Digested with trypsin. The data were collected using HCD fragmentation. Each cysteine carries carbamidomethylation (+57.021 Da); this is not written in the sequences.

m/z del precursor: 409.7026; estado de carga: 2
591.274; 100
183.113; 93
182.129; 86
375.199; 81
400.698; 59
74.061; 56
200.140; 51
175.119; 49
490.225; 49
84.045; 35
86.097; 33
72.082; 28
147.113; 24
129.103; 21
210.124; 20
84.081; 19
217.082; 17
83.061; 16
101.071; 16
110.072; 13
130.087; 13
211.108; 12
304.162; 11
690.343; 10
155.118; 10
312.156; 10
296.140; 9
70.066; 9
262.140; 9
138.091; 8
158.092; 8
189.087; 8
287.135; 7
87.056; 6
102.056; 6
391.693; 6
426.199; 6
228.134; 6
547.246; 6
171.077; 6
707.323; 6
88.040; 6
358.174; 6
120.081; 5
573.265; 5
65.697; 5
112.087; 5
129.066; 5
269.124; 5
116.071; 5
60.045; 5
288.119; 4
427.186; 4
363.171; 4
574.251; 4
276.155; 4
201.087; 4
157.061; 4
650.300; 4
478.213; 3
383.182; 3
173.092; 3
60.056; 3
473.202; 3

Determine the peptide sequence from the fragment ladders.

The precursor is at m/z 409.7026, its charge is 2+, and its neutral mass is 817.391 Da.

y series, read from the C-terminus, starting from water plus a proton (19.018):
y1 175.119: +156.101 = R
y2 304.162: +129.043 = E
y3 375.199: +71.037 = A
y4 490.225: +115.026 = D
y5 591.274: +101.049 = T
y6 690.343: +99.069 = V
From: last y ion; to: whole peptide (MH+); difference: 128.05 = Q

The peptide QVTDAER is the match, with a theoretical mass of 817.393 Da.

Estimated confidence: 90%
Matched peaks:
  72.082 imm V
  74.061 imm T
  84.045 imm E-H2O
  88.040 imm D
  101.071 a1
  102.056 imm E
  112.087 imm R-NH3
  158.092 y1-NH3
  173.092 internal AE-CO
  175.119 y1
  189.087 internal TD-CO
  200.140 a2
  201.087 internal AE
  210.124 b2-H2O
  211.108 b2-NH3
  217.082 internal TD
  228.134 b2
  287.135 y2-NH3
  288.119 internal TDA
  296.140 y5²⁺
  304.162 y2
  312.156 b3-NH3
  358.174 y3-NH3
  375.199 y3
  400.698 precursor-H2O²⁺
  426.199 b4-H2O
  427.186 b4-NH3
  473.202 y4-NH3
  490.225 y4
  573.265 y5-H2O
  574.251 y5-NH3
  591.274 y5
  690.343 y6